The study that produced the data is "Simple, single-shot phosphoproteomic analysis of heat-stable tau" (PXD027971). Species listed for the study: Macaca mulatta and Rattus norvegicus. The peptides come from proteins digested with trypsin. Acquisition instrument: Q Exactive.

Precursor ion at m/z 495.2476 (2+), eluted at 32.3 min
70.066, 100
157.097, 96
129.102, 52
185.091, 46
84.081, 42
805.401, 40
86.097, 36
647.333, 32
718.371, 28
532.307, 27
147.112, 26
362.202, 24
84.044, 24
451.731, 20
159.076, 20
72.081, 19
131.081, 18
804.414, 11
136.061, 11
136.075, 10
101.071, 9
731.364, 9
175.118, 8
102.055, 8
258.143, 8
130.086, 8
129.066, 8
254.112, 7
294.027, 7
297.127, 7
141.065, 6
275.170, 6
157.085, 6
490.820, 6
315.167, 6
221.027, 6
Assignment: SPSAN(deam)GLSQK
Est. probability: 99%
Lower-ranked matches: none in contention
Formula: C40H68N12O17 | Matched intensity: 85% | Cleavages seen: 8 of 9 | Order not fixed by the main ion series: G6-L7
Identified fragments:
mz,ion
70.07,immonium P
84.04,immonium Q-NH3
84.08,immonium K-NH3
86.10,immonium L/I
101.07,immonium Q
129.10,y1-H2O+
130.09,y1-NH3+
131.08,int(SA-CO)
141.07,int(SA-H2O)
147.11,y1+
157.10,a2+
159.08,int(SA)
185.09,b2+
254.11,b3-H2O+
258.14,y2-NH3+
275.17,y2+
315.17,y6-H2O++
362.20,y3+
451.73,y9++
532.31,y5+
647.33,y6+
718.37,y7+
805.40,y8+